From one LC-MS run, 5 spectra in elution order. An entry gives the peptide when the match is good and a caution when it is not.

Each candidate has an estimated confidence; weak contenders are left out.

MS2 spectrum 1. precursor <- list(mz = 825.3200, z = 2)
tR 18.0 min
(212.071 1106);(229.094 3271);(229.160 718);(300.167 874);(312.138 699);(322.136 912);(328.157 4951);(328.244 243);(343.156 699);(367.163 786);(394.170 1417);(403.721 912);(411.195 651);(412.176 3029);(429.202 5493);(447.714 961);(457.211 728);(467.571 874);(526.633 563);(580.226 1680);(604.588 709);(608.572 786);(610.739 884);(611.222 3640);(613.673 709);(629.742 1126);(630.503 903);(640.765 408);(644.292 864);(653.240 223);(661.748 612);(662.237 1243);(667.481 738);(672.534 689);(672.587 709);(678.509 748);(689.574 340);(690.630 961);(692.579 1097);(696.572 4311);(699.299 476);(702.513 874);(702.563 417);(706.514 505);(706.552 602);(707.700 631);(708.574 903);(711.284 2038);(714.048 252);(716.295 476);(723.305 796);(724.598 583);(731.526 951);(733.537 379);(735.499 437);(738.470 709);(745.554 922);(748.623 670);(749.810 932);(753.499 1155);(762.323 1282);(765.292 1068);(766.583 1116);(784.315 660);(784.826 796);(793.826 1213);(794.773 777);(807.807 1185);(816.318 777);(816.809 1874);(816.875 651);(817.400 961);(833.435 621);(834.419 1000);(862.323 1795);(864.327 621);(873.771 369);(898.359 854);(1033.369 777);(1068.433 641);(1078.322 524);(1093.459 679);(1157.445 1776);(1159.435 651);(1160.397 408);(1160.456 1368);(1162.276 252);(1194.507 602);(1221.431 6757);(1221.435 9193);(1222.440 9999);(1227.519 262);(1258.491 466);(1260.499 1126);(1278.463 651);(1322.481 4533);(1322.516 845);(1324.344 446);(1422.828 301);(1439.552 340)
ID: not identified

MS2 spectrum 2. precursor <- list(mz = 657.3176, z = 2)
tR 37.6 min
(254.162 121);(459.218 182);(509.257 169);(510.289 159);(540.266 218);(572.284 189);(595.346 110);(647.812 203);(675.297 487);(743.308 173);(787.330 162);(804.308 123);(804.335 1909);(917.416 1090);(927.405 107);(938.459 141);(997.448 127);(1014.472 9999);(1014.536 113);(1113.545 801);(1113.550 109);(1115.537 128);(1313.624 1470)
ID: AEVPIECHYPR (very high)
Species: Bos taurus
Fragment annotation:
- 1014.47: y8
- 804.34: y6
- 1313.62: prec
- 917.42: y7
- 675.30: y5
- 572.28: y4
- 459.22: y7(2+)
- 743.31: int PIECHY
- 787.33: y6-NH3
- 510.29: b5
- 997.45: y8-NH3
- 1113.55: y9

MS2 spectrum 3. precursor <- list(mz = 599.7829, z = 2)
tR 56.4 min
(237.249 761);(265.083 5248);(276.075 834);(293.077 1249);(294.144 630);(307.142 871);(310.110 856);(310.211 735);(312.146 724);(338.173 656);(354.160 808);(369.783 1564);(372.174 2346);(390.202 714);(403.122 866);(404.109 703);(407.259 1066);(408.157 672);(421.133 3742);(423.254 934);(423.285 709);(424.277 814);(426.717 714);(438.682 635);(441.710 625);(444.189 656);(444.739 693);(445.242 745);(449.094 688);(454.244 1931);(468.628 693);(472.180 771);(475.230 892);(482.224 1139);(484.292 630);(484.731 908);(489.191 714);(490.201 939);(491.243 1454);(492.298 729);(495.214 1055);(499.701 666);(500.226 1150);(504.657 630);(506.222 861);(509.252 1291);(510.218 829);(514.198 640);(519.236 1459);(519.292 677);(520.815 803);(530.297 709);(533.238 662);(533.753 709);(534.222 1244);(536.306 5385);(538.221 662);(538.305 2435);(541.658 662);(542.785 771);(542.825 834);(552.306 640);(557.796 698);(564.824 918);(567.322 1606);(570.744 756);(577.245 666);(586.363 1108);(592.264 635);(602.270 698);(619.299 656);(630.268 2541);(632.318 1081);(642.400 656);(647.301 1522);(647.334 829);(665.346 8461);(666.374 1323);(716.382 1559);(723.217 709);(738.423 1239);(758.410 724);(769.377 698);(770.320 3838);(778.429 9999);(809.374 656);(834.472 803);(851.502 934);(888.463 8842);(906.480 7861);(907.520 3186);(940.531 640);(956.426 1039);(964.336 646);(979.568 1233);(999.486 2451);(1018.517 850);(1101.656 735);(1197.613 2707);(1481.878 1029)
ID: M(diox)EQLEEFLK (high)
Species: Bos taurus
Fragment annotation:
- 778.43: y6
- 888.46: y7-H2O
- 665.35: y5
- 906.48: y7
- 536.31: y4
- 265.08: a2
- 421.13: b3
- 372.17: int LEE
- 519.24: int LEEF
- 509.25: y8-H2O(2+)
- 293.08: b2
- 534.22: b4
- 407.26: y3
- 403.12: b3-H2O
- 506.22: a4
- 1018.52: y8-NH3
- 647.33: y5-H2O
- 354.16: int LEE-H2O
- 445.24: y7-NH3(2+)
- 390.20: int EFL
- 404.11: b3-NH3
- 444.74: y7-H2O(2+)

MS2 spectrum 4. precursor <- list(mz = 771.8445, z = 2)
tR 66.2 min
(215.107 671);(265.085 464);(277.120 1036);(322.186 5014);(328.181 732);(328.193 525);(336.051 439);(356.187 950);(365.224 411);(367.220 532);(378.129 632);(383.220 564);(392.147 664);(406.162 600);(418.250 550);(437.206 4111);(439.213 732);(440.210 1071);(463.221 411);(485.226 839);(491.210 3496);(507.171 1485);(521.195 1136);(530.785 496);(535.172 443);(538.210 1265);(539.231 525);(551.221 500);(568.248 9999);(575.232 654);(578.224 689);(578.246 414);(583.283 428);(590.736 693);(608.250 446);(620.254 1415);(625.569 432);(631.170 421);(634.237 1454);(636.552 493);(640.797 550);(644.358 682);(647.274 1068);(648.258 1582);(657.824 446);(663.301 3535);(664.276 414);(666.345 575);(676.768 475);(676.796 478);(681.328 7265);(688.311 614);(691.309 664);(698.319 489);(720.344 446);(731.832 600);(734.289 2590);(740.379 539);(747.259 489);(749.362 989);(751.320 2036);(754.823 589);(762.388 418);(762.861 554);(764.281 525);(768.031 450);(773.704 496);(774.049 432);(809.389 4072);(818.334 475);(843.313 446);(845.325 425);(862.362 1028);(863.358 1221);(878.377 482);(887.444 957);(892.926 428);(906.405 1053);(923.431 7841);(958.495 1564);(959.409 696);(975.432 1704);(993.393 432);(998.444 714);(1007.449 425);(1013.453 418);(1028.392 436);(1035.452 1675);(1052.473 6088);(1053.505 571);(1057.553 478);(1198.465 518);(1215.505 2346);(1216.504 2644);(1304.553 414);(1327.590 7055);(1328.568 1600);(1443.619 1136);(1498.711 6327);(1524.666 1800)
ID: VDIM(diox)ENQIMDFR (high)
Species: Bos taurus
Fragment annotation:
- 568.25: y4
- 923.43: y7
- 681.33: y5
- 1052.47: y8
- 322.19: y2
- 437.21: y3
- 809.39: y6
- 491.21: b4
- 1216.50: y9 13C
- 734.29: b6
- 1215.51: y9
- 975.43: b8
- 1035.45: y8-NH3
- 1328.57: y10
- 620.25: b5
- 1443.62: y11
- 906.41: y7-NH3
- 277.12: int IM(diox)
- 862.36: b7
- 356.19: int NQI
- 328.18: b3
- 392.15: int DIM(diox)
- 406.16: int IM(diox)E
- 1198.47: y9-NH3
- 551.22: y4-NH3
- 608.25: y9(2+)
- 535.17: int M(diox)ENQ
- 845.33: b7-NH3

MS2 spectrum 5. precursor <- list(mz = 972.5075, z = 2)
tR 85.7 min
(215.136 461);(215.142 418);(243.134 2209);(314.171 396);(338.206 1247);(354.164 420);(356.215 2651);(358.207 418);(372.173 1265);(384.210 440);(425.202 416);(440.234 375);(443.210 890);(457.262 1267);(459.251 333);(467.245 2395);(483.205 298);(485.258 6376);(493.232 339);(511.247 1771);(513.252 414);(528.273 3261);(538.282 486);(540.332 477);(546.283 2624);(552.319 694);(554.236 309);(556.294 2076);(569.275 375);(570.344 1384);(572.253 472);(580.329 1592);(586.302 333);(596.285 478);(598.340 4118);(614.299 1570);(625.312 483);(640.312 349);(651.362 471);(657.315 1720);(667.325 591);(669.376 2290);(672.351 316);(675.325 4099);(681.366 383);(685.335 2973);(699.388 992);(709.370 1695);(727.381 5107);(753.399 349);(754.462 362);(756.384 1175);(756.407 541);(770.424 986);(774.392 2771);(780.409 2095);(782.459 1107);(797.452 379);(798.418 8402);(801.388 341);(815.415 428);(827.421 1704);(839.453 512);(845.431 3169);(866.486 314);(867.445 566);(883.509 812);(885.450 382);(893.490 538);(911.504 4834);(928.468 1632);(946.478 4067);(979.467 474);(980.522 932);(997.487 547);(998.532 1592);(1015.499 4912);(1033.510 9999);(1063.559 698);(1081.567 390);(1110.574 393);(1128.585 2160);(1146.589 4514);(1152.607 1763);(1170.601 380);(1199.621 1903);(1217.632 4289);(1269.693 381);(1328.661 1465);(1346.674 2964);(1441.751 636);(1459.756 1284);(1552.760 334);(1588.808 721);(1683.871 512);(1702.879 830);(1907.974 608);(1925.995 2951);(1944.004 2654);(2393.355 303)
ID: ELLELEALSTAVESTGT(-h2o)AK (moderate); alternatively ELLELEALSTAVEST(-h2o)GTAK (very low)
Species: Bos taurus
Fragment annotation, assuming the first:
- 1033.51: y11
- 798.42: b7
- 485.26: b4
- 727.38: b6
- 1015.50: y11-H2O
- 911.50: b8
- 1146.59: y12
- 1217.63: y13
- 598.34: b5
- 675.33: y7
- 946.48: y10
- 528.27: y6-H2O
- 845.43: y9
- 1346.67: y14
- 774.39: y8
- 1944.00: prec
- 356.22: b3
- 546.28: y6
- 467.25: b4-H2O
- 243.13: b2
- 1128.59: y12-H2O
- 780.41: b7-H2O
- 1199.62: y13-H2O
- 1152.61: b11-H2O
- 657.32: y7-H2O
- 827.42: y9-H2O
- 709.37: b6-H2O
- 928.47: y10-H2O
- 580.33: b5-H2O
- 998.53: b9
- 1328.66: y14-H2O
- 570.34: a5
- 1459.76: y15
- 457.26: a4
- 372.17: int ELE
- 338.21: b3-H2O
- 756.38: y8-H2O
- 699.39: a6
- 770.42: a7
- 980.52: b9-H2O
- 443.21: int ELEA
- 883.51: a8
- 1588.81: y16
- 1441.75: y15-H2O
- 893.49: b8-H2O
- 1683.87: y17-H2O
- 354.16: int ELE-H2O
- 215.14: a2
- 358.21: y4
- 314.17: int LEA
- 1081.57: b10-H2O
- 1269.69: b12
- 459.25: y5

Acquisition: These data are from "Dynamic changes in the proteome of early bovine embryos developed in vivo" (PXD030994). Species of origin: Bos taurus. Conditions of this sample: strain: Holstein (donor dams); material: pooled embryos; setting: developed in vivo; time: blastocyst. The digesting enzyme was trypsin. Recorded on timsTOF Pro.